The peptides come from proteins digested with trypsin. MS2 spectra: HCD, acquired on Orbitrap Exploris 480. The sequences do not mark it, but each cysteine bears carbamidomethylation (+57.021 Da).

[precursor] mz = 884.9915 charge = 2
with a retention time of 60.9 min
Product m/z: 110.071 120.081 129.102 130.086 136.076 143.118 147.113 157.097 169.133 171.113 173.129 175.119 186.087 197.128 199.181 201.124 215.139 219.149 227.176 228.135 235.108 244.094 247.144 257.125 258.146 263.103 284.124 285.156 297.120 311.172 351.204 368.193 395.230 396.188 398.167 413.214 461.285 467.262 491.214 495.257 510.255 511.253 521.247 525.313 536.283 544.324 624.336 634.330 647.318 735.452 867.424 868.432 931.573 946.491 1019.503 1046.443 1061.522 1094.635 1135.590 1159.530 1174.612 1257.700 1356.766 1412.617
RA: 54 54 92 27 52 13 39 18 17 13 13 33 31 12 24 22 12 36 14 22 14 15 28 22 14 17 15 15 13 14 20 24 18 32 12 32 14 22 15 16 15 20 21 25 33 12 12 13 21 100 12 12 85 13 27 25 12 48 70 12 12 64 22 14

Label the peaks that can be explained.
imm(H) 110.071, a2 129.102, y1-NH3 130.086, imm(Y) 136.076, int(VA-CO) 143.118, y1 147.113, b2 157.097, int(PV-CO) 169.133, int(VA) 171.113, int(AN) 186.087, int(PV) 197.128, b3 228.135, int(ANA) 257.125, y2-NH3 258.146, int(VAN) 285.156, b5-NH3 396.188, b5 413.214, int(PLHL) 461.285, b6-NH3 495.257, y4 525.313, int(PVPLH) 544.324, y6 735.452, y8 931.573, y9 1094.635, y10 1257.700, y11 1356.766

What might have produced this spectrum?
GVANAVYYPVPLHLQK - very high, 99%

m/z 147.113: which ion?
m/z 147.113, ion y1, the last residue (K), charge 1+.